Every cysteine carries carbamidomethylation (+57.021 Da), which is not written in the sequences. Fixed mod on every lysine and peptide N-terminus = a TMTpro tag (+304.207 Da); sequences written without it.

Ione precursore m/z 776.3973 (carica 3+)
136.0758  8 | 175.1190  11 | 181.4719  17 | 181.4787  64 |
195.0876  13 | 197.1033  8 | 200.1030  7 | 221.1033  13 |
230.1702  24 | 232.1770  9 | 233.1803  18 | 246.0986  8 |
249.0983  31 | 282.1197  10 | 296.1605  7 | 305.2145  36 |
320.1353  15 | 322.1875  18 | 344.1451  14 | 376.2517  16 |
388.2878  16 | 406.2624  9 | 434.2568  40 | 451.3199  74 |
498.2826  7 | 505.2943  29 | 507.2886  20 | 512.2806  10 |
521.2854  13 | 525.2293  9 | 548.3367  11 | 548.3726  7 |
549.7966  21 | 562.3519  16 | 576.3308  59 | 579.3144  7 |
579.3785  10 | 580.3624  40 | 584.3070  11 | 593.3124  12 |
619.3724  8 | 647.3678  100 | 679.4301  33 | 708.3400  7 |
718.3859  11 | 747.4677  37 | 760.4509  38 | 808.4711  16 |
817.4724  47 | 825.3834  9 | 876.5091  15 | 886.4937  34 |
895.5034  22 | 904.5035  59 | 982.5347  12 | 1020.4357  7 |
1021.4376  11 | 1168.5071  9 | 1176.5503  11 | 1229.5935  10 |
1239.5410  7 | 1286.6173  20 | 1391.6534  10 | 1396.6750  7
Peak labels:
  195.0876 int. HG
  282.1197 int. GSH
  305.2145 tag ion
  406.2624 a1
  434.2568 b1
  451.3199 y1
  505.2943 b2
  512.2806 b8-H2O 2+
  521.2854 b8 2+
  548.3367 a3
  549.7966 b9 2+
  562.3519 y2-H2O
  576.3308 b3
  580.3624 y2
  584.3070 b10-H2O 2+
  593.3124 b10 2+
  619.3724 a4
  647.3678 b4
  679.4301 y3
  760.4509 b5
  808.4711 y4
  817.4724 b6
  876.5091 a7
  886.4937 b7-H2O
  895.5034 y5
  904.5035 b7
  982.5347 y6
  1229.5935 y8
  1286.6173 y9
Peptide candidates:
1. EAAALGSHGSCSSEVEK, 0.99
Molecular formula: C84[13C]14H161N23[15N]4O35S | Calculated mass: 2326.1720 Da | Mass error: -0.8 ppm | Share of listed intensity explained: 62% | Cleavages seen: 16 of 16 | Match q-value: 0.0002 | Source protein: V-type proton ATPase subunit G 1 (Atp6v1g1, Q9CR51) | Residues: 59-75 | Organism: Mus musculus | Neutral mass: 2326.170 Da

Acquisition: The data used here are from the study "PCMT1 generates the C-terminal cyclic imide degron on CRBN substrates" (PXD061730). Organisms in this study: Homo sapiens and Mus musculus. Recorded for this sample: run type: fraction series; material: hippocampus; tmt channels: wild type and Crbn knockout mice (4 each); fraction: 4. Digestion: trypsin. These are HCD spectra acquired on Orbitrap Eclipse.